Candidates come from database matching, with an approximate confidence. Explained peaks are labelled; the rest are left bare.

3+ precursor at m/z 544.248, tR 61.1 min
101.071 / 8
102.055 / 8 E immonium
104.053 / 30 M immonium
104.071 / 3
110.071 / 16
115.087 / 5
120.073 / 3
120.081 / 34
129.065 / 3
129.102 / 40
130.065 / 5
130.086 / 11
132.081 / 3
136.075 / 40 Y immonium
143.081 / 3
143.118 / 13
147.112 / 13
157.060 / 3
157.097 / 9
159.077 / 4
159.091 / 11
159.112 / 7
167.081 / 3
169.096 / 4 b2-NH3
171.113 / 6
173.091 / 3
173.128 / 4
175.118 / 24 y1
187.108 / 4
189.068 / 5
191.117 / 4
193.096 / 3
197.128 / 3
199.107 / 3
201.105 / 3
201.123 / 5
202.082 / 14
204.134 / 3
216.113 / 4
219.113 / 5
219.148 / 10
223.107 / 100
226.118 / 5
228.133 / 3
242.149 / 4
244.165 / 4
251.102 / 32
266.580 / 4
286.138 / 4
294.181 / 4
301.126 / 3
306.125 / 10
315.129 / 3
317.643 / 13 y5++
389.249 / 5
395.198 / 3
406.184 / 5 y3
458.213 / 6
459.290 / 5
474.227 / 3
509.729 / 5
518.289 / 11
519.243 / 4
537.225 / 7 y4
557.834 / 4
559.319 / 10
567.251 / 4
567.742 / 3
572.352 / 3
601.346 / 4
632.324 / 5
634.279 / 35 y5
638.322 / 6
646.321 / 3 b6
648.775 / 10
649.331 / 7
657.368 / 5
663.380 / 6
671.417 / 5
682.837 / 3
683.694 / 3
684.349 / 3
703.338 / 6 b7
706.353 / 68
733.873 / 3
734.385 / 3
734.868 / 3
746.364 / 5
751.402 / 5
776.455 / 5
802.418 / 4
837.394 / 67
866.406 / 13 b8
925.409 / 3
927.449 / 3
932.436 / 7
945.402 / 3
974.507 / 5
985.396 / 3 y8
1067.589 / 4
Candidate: KGEM[+15.9949]LAGYMPMAC[+57.0215]R
ID confidence: confident, 98%
Could also be: none
Formula: C67H111N19O20S4
Bonds covered: 7 of 13
Neutral mass: 1629.722 Da
Order taken from the database: K1-A6, A12-C13

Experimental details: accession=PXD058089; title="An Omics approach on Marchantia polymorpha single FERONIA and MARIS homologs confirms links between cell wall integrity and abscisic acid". Species of origin: Marchantia polymorpha. Recorded for this sample: run type: fraction series; material: thallus with rhizoids; pooled conditions: Tak-1, Tak-2, Mpfer-1, Mpmri-1; extract: strong cation exchange fractionation; fraction: SCX fraction 8. Protein cleavage by trypsin. Acquisition: HCD on Q Exactive Plus.